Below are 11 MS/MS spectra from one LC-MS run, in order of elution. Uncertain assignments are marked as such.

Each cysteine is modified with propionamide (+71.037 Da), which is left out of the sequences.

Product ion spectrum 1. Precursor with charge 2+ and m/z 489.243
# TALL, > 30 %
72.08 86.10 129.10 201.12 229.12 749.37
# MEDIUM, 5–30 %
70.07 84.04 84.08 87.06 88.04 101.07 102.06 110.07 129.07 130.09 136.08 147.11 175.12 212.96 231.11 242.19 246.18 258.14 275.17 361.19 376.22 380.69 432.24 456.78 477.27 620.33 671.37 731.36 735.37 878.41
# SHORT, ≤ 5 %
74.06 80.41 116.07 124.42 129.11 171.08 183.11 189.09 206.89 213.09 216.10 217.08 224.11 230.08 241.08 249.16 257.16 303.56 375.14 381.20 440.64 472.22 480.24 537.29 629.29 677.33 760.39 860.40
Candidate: VEEE[Methyl]TTQK - 0.85; or another sequence or form - 0.15
Bond coverage: 7 of 7; Protein's organism: Bos taurus
Identified fragments:
- 129.10: y1-H2O
- 72.08: immonium V
- 201.12: a2
- 229.12: b2
- 749.37: y6
- 147.11: y1
- 84.08: immonium K-NH3
- 102.06: immonium E
- 878.41: y7
- 477.27: y4
- 84.04: immonium E-H2O
- 258.14: y2-NH3
- 101.07: immonium Q
- 376.22: y3
- 620.33: y5
- 275.17: y2
- 731.36: y6-H2O
- 130.09: y1-NH3
- 257.16: y2-H2O
- 480.24: precursor-H2O²⁺
- 74.06: immonium T
- 860.40: y7-H2O

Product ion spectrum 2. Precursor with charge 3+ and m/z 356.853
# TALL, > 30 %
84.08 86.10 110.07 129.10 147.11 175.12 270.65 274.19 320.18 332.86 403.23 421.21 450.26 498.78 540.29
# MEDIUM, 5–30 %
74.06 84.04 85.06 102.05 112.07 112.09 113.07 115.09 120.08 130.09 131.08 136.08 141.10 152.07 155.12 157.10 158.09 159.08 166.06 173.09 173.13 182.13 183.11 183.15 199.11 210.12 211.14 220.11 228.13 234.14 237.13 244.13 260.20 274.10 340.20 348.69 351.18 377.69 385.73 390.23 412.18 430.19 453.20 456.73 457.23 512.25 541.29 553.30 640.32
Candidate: [Formyl]-KASDVHEVR - 0.70; or K[Formyl]ASDVHEVR - 0.10; or another sequence or form - 0.20
Positional isomers that this scan does not fully resolve.
Identified fragments (top candidate):
- 129.10: a1
- 84.08: immonium K-NH3
- 270.65: y4²⁺
- 110.07: immonium H
- 403.23: y3
- 175.12: y1
- 320.18: y5²⁺
- 540.29: y4
- 421.21: y7²⁺
- 274.19: y2
- 210.12: b2-H2O
- 159.08: internal AS
- 131.08: internal AS-CO
- 456.73: y8²⁺
- 430.19: b4
- 112.09: immonium R-NH3
- 158.09: y1-NH3
- 84.04: immonium E-H2O
- 237.13: internal VH
- 274.10: internal ASD
- 228.13: b2
- 157.10: b1
- 102.05: immonium E
- 412.18: b4-H2O
- 377.69: y6²⁺
- 351.18: precursor-NH3³⁺

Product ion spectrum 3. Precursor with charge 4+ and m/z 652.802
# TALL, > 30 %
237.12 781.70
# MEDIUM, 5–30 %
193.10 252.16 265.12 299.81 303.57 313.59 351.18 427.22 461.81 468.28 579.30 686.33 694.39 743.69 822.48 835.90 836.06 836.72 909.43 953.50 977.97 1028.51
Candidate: TYDATTHFETTCDDIKDIYKR picked at isotope +1 - 0.90
Bond coverage: 9 of 20; Protein's organism: Bos taurus
Identified fragments:
- 237.12: a2
- 781.70: y19³⁺
- 909.43: y14²⁺
- 836.06: y20³⁺
- 265.12: b2
- 468.28: y7²⁺
- 822.48: y6
- 835.90: y13²⁺
- 694.39: y5
- 977.97: y15²⁺
- 1028.51: y16²⁺

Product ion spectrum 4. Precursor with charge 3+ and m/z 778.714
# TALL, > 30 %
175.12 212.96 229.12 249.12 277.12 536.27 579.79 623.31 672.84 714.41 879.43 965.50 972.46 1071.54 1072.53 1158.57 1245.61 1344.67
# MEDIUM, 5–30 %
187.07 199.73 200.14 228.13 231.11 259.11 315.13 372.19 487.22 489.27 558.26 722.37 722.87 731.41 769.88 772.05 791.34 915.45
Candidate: EFLDAGEQVVSSPADVAEKADR picked at isotope +1 - 0.90
Bond coverage: 10 of 21; Protein's organism: Bos taurus
Identified fragments:
- 1245.61: y12
- 1071.54: y10
- 249.12: a2
- 277.12: b2
- 536.27: y10²⁺
- 972.46: y19²⁺
- 879.43: y17²⁺
- 672.84: y13²⁺
- 1344.67: y13
- 1158.57: y11
- 229.12: internal LD
- 579.79: y11²⁺
- 623.31: y12²⁺
- 175.12: y1
- 487.22: b4-H2O
- 228.13: internal QV
- 372.19: b3-H2O
- 722.87: y14²⁺ M+1
- 722.37: y14²⁺
- 187.07: internal DA
- 315.13: internal GEQ
- 200.14: internal KA
- 259.11: b2-H2O
- 489.27: y4

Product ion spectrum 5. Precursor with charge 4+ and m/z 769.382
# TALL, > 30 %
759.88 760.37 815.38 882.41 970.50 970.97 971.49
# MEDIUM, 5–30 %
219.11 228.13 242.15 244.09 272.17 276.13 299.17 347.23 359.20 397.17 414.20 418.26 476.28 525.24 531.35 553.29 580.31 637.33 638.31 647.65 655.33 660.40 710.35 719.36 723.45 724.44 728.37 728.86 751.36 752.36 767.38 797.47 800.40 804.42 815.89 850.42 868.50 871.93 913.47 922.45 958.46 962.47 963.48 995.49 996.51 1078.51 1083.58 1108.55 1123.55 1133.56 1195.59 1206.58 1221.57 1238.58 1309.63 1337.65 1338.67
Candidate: SLEHLGYLGYPTLCEQDSQAHAITVTR picked at isotope +1 - 0.99
Bond coverage: 16 of 26; Protein's organism: Bos taurus
Identified fragments:
- 815.38: y14²⁺
- 970.50: b9
- 970.97: y17²⁺
- 647.65: y17³⁺
- 1133.56: b10
- 1238.58: y22-H2O²⁺
- 1309.63: y12-NH3
- 476.28: y4
- 800.40: b7
- 922.45: y16²⁺
- 958.46: y25³⁺
- 913.47: b8
- 719.36: y13-H2O²⁺
- 1083.58: y10
- 637.33: b6
- 660.40: y6
- 728.37: y13²⁺
- 655.33: y12-NH3²⁺
- 871.93: y15²⁺
- 868.50: y8
- 580.31: b5
- 962.47: y17-NH3²⁺
- 797.47: y7

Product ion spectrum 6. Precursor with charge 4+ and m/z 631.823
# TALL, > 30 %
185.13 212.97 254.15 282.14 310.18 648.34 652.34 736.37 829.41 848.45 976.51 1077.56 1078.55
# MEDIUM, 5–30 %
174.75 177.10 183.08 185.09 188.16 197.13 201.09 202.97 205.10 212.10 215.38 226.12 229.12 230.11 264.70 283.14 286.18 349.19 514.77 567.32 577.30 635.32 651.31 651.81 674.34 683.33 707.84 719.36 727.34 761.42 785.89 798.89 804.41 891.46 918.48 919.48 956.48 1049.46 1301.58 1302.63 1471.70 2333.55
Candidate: EAVANKGPVSVGIDASHSSFFLYK picked at isotope +1 - 0.50; or EAVAN[Deamidated]KGPVSVGIDASHSSFFLYK - 0.40
The 1 Da shift has two readings: isotope or deamidation.
Protein's organism: Bos taurus
Identified fragments (top candidate):
- 736.37: y13²⁺
- 848.45: b9-H2O
- 652.34: b7-H2O
- 282.14: b3-H2O
- 310.18: y2
- 829.41: y15²⁺
- 254.15: internal GPV
- 201.09: b2
- 651.81: y11²⁺ M+1
- 891.46: y7
- 651.31: y11²⁺
- 286.18: internal VSV
- 514.77: y8²⁺
- 918.48: y17-H2O²⁺
- 1471.70: y13
- 785.89: y14²⁺
- 183.08: b2-H2O
- 727.34: y13-H2O²⁺
- 707.84: y12²⁺
- 197.13: internal PV
- 229.12: internal ID

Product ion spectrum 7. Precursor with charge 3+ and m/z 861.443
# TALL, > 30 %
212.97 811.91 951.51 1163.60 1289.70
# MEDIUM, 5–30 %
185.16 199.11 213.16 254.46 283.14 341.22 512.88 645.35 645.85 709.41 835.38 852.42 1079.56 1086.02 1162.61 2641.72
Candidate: VLQAGVM[Oxidation]DEWFPLQGGQGQVHLR picked at isotope +1 - 0.75; or VLQAGVMDEW[Oxidation]FPLQGGQGQVHLR picked at isotope +1 - 0.15
Positional isomers that this scan does not fully resolve.
Protein's organism: Bos taurus
Identified fragments (top candidate):
- 1289.70: y12
- 951.51: y9
- 645.35: y12²⁺
- 341.22: b3
- 185.16: a2
- 709.41: y6
- 213.16: b2
- 1079.56: y10

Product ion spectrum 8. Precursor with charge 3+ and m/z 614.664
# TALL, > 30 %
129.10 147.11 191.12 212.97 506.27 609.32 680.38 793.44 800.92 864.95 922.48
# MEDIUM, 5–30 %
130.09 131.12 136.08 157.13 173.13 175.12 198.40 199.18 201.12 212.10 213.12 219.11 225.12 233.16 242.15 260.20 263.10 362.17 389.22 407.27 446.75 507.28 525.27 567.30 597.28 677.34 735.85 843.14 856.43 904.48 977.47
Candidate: IQARPNPE[Methyl]EALSDFLK - 0.85; or another sequence or form - 0.15
Bond coverage: 10 of 15; Protein's organism: Bos taurus
Identified fragments:
- 680.38: b6
- 800.92: y14²⁺
- 609.32: y5
- 922.48: y8
- 129.10: y1-H2O
- 147.11: y1
- 793.44: y7
- 864.95: y15²⁺
- 201.12: internal LS
- 389.22: b7²⁺
- 407.27: y3
- 856.43: y15-NH3²⁺
- 130.09: y1-NH3
- 242.15: b2
- 225.12: b2-NH3
- 173.13: internal LS-CO
- 904.48: y8-H2O
- 525.27: b9²⁺
- 260.20: y2
- 212.10: internal PN
- 263.10: internal DF

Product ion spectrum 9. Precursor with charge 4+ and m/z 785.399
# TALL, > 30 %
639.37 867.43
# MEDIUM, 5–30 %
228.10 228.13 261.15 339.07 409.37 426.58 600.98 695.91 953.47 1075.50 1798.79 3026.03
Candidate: INSVAPGTIYSETAFSNYDYLTKDLLNK picked at isotope +1 - 0.60; or another sequence or form - 0.40
Identified fragments:
- 867.43: y14²⁺
- 953.47: y16²⁺
- 228.13: b2
- 261.15: y2

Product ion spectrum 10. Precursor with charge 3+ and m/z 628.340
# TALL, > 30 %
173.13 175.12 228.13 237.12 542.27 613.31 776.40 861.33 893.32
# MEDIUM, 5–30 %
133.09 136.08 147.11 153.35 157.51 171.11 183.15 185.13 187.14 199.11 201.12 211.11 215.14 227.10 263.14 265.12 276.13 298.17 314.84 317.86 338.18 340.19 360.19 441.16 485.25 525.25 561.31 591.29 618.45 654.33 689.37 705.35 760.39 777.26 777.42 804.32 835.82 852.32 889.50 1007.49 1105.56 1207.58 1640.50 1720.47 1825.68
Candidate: VQPIPELSELSQSWLR picked at isotope +1 - 0.90
Bond coverage: 7 of 15; Protein's organism: Bos taurus
Identified fragments:
- 776.40: y6
- 175.12: y1
- 228.13: b2
- 561.31: y4
- 689.37: y5
- 889.50: y7
- 1105.56: y9
- 211.11: b2-NH3

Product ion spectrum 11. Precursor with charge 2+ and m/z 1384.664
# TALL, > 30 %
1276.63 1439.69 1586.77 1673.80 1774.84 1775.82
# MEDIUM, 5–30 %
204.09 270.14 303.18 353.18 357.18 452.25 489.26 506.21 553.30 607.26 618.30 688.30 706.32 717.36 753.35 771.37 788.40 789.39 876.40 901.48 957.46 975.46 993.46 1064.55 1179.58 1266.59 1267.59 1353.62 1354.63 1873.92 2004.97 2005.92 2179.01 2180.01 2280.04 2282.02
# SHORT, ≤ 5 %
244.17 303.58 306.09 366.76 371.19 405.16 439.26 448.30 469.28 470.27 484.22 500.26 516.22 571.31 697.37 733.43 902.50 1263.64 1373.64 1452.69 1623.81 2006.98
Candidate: STVSLTCMVTSFYPDYIAVEWQR picked at isotope +1 - 0.99
Bond coverage: 17 of 22; Protein's organism: Bos taurus
Identified fragments:
- 1276.63: y10
- 1439.69: y11
- 1774.84: y14
- 1673.80: y13
- 1586.77: y12
- 788.40: y6
- 1064.55: y8
- 618.30: y4
- 1873.92: y15
- 489.26: y3
- 2180.01: y17 M+1
- 2004.97: y16
- 717.36: y5
- 2179.01: y17
- 975.46: b9-H2O
- 993.46: b9
- 2280.04: y18
- 303.18: y2
- 357.18: b4-H2O
- 876.40: b8-H2O
- 1179.58: y9
- 771.37: y6-NH3
- 901.48: y7
- 506.21: internal TCMV
- 270.14: b3-H2O
- 571.31: b6-H2O
- 470.27: b5-H2O
- 405.16: internal CMV
- 306.09: internal CM

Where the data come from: Taxonomy: Bos taurus. Experimental condition: strain: German Holstein; material: kidney cortex and medulla; medium: total mixed ration, 15% crude protein. The proteins underwent trypsin digestion. Spectra were acquired on Q Exactive HF.